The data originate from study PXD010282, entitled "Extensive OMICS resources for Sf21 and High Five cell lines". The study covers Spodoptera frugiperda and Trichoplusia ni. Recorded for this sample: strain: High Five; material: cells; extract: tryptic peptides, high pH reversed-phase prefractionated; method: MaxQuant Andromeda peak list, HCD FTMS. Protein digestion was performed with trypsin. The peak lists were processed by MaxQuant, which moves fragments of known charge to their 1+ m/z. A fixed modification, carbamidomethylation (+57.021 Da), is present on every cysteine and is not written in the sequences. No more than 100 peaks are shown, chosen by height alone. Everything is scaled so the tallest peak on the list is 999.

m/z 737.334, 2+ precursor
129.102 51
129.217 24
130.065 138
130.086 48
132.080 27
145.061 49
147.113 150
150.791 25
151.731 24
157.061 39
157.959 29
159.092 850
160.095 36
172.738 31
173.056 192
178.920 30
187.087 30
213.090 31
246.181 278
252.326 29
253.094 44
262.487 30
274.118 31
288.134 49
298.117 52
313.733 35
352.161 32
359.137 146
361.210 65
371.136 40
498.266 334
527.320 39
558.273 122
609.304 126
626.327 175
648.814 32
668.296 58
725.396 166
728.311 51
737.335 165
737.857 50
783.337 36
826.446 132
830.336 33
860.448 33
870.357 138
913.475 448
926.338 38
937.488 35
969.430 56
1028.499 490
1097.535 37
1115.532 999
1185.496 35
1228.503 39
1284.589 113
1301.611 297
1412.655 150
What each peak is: {"147.113": "y1 +K", "246.181": "y2 +V", "361.210": "y3 +D", "498.266": "y4 +H", "626.327": "y5 +Q", "725.396": "y6 +V", "826.446": "y7 +T", "913.475": "y8 +S", "1028.499": "y9 +D", "1115.532": "y10 +S", "558.273": "y10 2+", "1301.611": "y11 +W", "173.056": "b1 +(+43.01)-E", "359.137": "b2 +W", "1228.503": "b10", "129.102": "y1-H2O", "130.086": "y1-NH3", "609.304": "y5-NH3", "1097.535": "y10-H2O", "1284.589": "y11-NH3", "830.336": "b7-H2O", "145.061": "a1", "737.335": "prec 2+", "253.094": "int HD", "274.118": "int WS", "352.161": "int HDV", "159.092": "immonium W", "160.095": "immonium W 13C"}
Candidates, best first: {"(+43.01)-EWSDSTVQHDVK": "highly likely"}
PTMs: carbamylation on the N-terminus
Bonds covered: 11 of 11
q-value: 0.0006
Precursor neutral mass: 1472.653 Da